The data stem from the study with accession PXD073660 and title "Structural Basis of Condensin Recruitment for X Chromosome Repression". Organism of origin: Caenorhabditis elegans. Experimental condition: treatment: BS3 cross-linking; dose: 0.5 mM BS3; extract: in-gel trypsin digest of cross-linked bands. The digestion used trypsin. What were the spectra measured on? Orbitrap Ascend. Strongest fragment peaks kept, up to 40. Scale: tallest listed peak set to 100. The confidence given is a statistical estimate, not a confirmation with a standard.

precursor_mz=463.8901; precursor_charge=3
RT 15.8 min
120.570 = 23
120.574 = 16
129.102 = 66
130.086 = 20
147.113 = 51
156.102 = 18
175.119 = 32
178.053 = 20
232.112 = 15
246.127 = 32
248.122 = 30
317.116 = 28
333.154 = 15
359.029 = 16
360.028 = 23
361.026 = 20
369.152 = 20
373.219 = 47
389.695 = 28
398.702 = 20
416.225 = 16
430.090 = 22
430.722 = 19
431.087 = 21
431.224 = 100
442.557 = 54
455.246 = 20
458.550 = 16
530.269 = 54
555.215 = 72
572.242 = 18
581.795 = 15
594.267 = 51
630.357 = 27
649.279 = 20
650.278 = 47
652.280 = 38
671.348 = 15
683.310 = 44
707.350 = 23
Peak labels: 175.119 y1, 333.154 b6-H2O++, 369.152 b3, 389.695 b7-H2O++, 398.702 b7++, 416.225 y4-CH4SO, 442.557 parent-CH4SO+++, 530.269 y5-CH4SO, 555.215 b5, 594.267 y5, 683.310 b6, 707.350 y6
Sequence: RN(-nh3)DADKINAM(ox)SR
Conf.: 0.35
Other possibilities: another sequence or form (prob. 0.65)
Observed mass: 1388.648 Da